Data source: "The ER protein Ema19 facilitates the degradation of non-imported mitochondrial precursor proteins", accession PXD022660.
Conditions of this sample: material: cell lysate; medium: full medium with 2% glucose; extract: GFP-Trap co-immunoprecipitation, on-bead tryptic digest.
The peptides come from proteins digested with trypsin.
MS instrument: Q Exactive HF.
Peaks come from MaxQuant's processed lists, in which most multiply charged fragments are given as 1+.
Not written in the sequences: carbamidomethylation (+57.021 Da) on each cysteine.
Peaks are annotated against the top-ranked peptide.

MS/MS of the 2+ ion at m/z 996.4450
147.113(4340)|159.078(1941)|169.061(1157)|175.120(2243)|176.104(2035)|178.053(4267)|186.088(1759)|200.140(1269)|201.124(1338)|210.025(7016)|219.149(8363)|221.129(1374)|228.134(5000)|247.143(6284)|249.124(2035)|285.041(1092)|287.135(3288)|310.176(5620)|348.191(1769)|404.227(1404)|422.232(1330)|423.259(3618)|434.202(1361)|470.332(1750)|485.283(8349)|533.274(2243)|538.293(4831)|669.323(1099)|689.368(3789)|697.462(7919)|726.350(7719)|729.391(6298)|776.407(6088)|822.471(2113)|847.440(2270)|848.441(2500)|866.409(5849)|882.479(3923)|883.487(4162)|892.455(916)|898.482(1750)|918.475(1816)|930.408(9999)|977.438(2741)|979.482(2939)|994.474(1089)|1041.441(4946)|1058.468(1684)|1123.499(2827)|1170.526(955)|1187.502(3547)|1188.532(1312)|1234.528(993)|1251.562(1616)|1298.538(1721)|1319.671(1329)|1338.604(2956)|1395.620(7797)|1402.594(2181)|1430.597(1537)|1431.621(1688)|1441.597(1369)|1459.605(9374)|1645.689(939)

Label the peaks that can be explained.
147.113 [y1 +K]; 310.176 [y2 +Y]; 423.259 [y3 +L]; 538.293 [y4 +D]; 669.323 [y5 +M]; 726.350 [y6 +G]; 930.408 [y8 +GM(ox)]; 1058.468 [y9 +Q]; 1187.502 [y10 +E]; 1402.594 [y12 +SQ]; 1459.605 [y13 +G]; 247.143 [b2 +VF]; 348.191 [b3 +T]; 533.274 [b5 +GQ]; 866.409 [y8-64]; 1041.441 [y9-17]; 1251.562 [y11-64]; 1298.538 [y11-17]; 1338.604 [y12-64]; 1395.620 [y13-64]; 1441.597 [y13-18]; 219.149 [a2]; 287.135 [int(TGQ)]; 434.202 [int(FTGQ)]

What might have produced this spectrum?
VFTGQGSQEQGM(ox)GMDLYK
Probability: 99%

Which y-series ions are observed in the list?
y1, y2, y3, y4, y5, y6, y8, y9, y10, y12 and y13.